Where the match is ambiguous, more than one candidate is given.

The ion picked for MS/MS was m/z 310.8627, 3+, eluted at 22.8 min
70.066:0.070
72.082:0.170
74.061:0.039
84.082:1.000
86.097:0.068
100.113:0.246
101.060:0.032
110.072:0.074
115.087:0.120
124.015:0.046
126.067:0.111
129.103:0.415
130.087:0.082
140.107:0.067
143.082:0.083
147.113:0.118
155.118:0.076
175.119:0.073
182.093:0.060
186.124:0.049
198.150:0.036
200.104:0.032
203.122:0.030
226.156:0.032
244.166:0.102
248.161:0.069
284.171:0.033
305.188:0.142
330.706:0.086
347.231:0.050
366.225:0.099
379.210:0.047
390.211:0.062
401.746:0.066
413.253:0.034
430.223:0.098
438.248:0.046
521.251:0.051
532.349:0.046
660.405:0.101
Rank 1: KAAGAGKVTK - high, 99%
PTMs: none
Calculated monoisotopic mass: 929.5658 Da
Precursor mass error: +0.5 ppm
Cleavages seen: 7 of 9
Observed mass: 929.566 Da
Identified fragments:
70.066:0.070 <none>
72.082:0.170 <immonium V>
74.061:0.039 <y1++>
84.082:1.000 <immonium K-NH3>
86.097:0.068 <none>
100.113:0.246 <none>
101.060:0.032 <none>
110.072:0.074 <none>
115.087:0.120 <none>
124.015:0.046 <none>
126.067:0.111 <none>
129.103:0.415 <y1-H2O>
130.087:0.082 <y1-NH3>
140.107:0.067 <none>
143.082:0.083 <none>
147.113:0.118 <y1>
155.118:0.076 <none>
175.119:0.073 <none>
182.093:0.060 <none>
186.124:0.049 <none>
198.150:0.036 <none>
200.104:0.032 <internal AAG>
203.122:0.030 <none>
226.156:0.032 <none>
244.166:0.102 <none>
248.161:0.069 <y2>
284.171:0.033 <b7-NH3++>
305.188:0.142 <p-NH3+++>
330.706:0.086 <y7++>
347.231:0.050 <y3>
366.225:0.099 <y8++>
379.210:0.047 <none>
390.211:0.062 <none>
401.746:0.066 <y9++>
413.253:0.034 <none>
430.223:0.098 <none>
438.248:0.046 <b6-H2O>
521.251:0.051 <none>
532.349:0.046 <y5>
660.405:0.101 <y7>

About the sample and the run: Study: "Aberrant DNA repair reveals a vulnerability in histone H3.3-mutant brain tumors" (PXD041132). Taxon: Homo sapiens. Sample conditions: strain: U2OS; material: cells (histone gel bands from total extract). Proteins were proteolysed with trypsin. Acquired on Q Exactive HF with HCD.